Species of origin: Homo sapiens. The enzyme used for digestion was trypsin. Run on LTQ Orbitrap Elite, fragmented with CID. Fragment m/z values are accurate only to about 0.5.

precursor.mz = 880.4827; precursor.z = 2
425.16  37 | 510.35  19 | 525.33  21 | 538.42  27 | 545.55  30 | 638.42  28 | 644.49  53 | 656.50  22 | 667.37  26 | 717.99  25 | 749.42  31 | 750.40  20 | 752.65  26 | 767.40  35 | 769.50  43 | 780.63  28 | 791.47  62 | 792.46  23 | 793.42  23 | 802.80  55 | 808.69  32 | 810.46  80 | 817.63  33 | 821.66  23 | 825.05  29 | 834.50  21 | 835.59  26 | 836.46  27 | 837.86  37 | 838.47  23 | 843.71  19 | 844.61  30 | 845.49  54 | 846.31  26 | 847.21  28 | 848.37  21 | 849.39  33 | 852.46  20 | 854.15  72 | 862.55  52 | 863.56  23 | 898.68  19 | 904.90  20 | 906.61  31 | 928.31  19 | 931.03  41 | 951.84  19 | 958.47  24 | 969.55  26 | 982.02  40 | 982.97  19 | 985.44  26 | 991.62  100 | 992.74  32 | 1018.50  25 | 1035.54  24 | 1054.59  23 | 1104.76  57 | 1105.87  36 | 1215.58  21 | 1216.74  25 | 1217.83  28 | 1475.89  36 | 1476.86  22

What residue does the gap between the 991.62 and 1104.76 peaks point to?
Spacing 113.14 -> leucine or isoleucine (L/I), residue mass 113.08.

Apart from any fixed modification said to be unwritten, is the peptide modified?
Yes, it carries carbamidomethylation on the N-terminus.

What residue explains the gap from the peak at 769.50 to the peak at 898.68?
The distance between the peaks is 129.18, which fits the residue mass of glutamate (E), 129.04.

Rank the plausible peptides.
{"(cam)-VKEEIIEAFVQELR": "good"}

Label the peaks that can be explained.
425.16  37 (unassigned) | 510.35  19 (unassigned) | 525.33  21 (b4-H2O) | 538.42  27 (unassigned) | 545.55  30 (y4) | 638.42  28 (b5-H2O) | 644.49  53 (y5) | 656.50  22 (b5) | 667.37  26 (unassigned) | 717.99  25 (unassigned) | 749.42  31 (unassigned) | 750.40  20 (unassigned) | 752.65  26 (b6-NH3) | 767.40  35 (unassigned) | 769.50  43 (b6) | 780.63  28 (unassigned) | 791.47  62 (y6) | 792.46  23 (y6 13C) | 793.42  23 (unassigned) | 802.80  55 (y13^2+) | 808.69  32 (unassigned) | 810.46  80 (unassigned) | 817.63  33 (unassigned) | 821.66  23 (unassigned) | 825.05  29 (unassigned) | 834.50  21 (unassigned) | 835.59  26 (unassigned) | 836.46  27 (unassigned) | 837.86  37 (unassigned) | 838.47  23 (unassigned) | 843.71  19 (unassigned) | 844.61  30 (unassigned) | 845.49  54 (unassigned) | 846.31  26 (unassigned) | 847.21  28 (unassigned) | 848.37  21 (unassigned) | 849.39  33 (unassigned) | 852.46  20 (unassigned) | 854.15  72 (unassigned) | 862.55  52 (y7) | 863.56  23 (y7 13C) | 898.68  19 (b7) | 904.90  20 (unassigned) | 906.61  31 (unassigned) | 928.31  19 (unassigned) | 931.03  41 (unassigned) | 951.84  19 (unassigned) | 958.47  24 (unassigned) | 969.55  26 (b8) | 982.02  40 (unassigned) | 982.97  19 (unassigned) | 985.44  26 (unassigned) | 991.62  100 (y8) | 992.74  32 (y8 13C) | 1018.50  25 (unassigned) | 1035.54  24 (unassigned) | 1054.59  23 (unassigned) | 1104.76  57 (y9) | 1105.87  36 (y9 13C) | 1215.58  21 (unassigned) | 1216.74  25 (unassigned) | 1217.83  28 (y10) | 1475.89  36 (y12) | 1476.86  22 (y12 13C)

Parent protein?
Vasodilator-stimulated phosphoprotein (VASP, P50552), residues 362 to 375.

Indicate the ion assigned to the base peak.
The identity of the m/z 991.62 peak is y8: the last 8 residues (EAFVQELR), charge 1+.